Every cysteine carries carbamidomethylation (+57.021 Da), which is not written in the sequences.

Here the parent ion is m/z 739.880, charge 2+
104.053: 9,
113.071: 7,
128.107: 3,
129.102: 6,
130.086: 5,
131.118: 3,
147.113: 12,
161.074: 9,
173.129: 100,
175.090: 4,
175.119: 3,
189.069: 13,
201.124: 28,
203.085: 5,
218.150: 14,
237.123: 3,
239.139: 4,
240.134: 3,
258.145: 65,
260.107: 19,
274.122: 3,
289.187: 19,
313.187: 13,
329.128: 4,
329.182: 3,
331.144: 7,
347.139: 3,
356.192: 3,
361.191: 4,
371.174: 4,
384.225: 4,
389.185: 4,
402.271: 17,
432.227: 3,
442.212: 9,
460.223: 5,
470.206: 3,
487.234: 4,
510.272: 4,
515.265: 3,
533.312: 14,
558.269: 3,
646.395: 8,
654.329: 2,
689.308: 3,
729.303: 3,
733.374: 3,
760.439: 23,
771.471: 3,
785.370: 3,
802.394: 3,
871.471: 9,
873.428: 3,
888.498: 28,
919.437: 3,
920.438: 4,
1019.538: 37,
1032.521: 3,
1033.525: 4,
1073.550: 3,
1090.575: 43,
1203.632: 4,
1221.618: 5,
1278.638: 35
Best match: SIGMAMQNLMLAAK
Reliability: 0.99
Modifications: none; Chemical formula: C62H111N17O18S3; Theoretical neutral mass: 1477.7455 Da; Intensity explained: 85%; Protein: Protein DrgA (drgA, Q55233); Taxon: Synechocystis sp.; Residues the ladder does not order: S1-I2
Explained peaks: 147.11 (y1); 218.15 (y2); 289.19 (y3); 402.27 (y4); 533.31 (y5); 646.40 (y6); 760.44 (y7); 888.50 (y8); 1019.54 (y9); 510.27 (y9^2); 1090.58 (y10); 1221.62 (y11); 1278.64 (y12); 201.12 (b2); 258.15 (b3); 389.19 (b4); 460.22 (b5); 129.10 (y1-18); 130.09 (y1-17); 871.47 (y8-17); 1073.55 (y10-17); 240.13 (b3-18); 371.17 (b4-18); 442.21 (b5-18); 173.13 (a2); 361.19 (a4); 432.23 (a5); 161.07 (internal GM-28); 175.09 (internal MA-28); 189.07 (internal GM); 203.09 (internal MA); 260.11 (internal MQ); 331.14 (internal AMQ); 356.19 (internal QNL); 487.23 (internal MQNL); 104.05 (immonium M)

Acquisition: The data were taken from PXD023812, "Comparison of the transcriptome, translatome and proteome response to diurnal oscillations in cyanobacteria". Biological source: Synechocystis sp. PCC 6803 substr. GT-I. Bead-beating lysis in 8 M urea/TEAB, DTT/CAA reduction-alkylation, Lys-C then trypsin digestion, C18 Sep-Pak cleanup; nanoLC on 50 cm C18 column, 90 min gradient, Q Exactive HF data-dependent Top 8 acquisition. Recorded for this sample: strain: PCC 6803 substrain GT-I; material: cells; medium: BG-11; setting: turbidostat photobioreactor, artificial day-night light regime, 7% CO2. Proteolysis was carried out with trypsin. Acquisition details: instrument Q Exactive HF, fragmentation HCD.